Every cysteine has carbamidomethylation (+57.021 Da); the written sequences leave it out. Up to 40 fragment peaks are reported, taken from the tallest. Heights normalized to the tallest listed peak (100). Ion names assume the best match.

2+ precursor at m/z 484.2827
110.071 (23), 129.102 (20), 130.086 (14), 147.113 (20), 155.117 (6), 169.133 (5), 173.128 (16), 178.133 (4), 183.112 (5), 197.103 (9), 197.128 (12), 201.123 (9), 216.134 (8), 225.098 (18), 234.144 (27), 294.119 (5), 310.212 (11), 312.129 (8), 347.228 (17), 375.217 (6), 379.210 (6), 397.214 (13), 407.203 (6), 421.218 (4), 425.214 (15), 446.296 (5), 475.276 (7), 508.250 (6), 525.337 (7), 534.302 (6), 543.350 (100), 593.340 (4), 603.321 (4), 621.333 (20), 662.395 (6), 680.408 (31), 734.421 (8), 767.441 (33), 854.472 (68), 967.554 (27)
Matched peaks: 147.11 = y1 +K, 234.14 = y2 +S, 347.23 = y3 +L, 446.30 = y4 +V, 543.35 = y5 +P, 680.41 = y6 +H, 767.44 = y7 +S, 854.47 = y8 +S, 201.12 = b2 +LS, 425.21 = b4 +SH, 621.33 = b6 +PV, 734.42 = b7 +L, 129.10 = y1-H2O, 130.09 = y1-NH3, 216.13 = y2-H2O, 525.34 = y5-H2O, 662.40 = y6-H2O, 375.22 = y7-H2O 2+, 183.11 = b2-H2O, 407.20 = b4-H2O, 603.32 = b6-H2O, 173.13 = a2, 593.34 = a6, 475.28 = parent-H2O 2+, 967.55 = parent, 169.13 = int PV-CO, 197.10 = int SH-CO, 197.13 = int PV, 225.10 = int SH, 294.12 = int SSH-H2O, 310.21 = int PVL, 312.13 = int SSH, 421.22 = int SHPV, 110.07 = immonium H
Matches:
#1 LSSHPVLSK, almost certain
Calculated monoisotopic mass: 966.5498 Da | Mass error: +1.0 ppm | Explained intensity: 93% | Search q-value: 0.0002 | Order taken from the database: none

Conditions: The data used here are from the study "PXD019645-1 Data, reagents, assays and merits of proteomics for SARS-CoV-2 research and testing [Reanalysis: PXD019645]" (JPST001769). Proteolysis: trypsin. The mass spectrometer was Orbitrap Fusion Lumos.